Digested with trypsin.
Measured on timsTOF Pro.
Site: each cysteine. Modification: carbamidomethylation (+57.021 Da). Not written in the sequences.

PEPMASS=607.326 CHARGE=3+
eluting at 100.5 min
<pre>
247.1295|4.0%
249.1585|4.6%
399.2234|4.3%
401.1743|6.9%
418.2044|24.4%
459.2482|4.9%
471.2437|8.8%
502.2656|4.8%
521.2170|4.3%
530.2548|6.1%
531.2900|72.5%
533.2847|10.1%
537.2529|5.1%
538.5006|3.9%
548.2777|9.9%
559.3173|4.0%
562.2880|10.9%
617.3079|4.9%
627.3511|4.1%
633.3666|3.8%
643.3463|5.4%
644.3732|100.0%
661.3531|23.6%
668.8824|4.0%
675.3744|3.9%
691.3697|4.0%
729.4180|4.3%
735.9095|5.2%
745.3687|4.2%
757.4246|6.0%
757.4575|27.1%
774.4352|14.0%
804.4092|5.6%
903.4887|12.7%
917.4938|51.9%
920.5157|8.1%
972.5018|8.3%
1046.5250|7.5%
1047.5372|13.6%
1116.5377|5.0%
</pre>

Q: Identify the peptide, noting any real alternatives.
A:
1. VGLYDILECLLINER: 99%

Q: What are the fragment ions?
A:
y5: 644.37
y4: 531.29
y7: 917.49
y6: 757.46
y3: 418.20
b6: 661.35
b7: 774.44
b8: 903.49
b5: 548.28
internal-DILE: 471.24
y8: 1046.53
y3-NH3: 401.17
b5-H2O: 530.25
b6-H2O: 643.35
y7^2: 459.25
y5-NH3: 627.35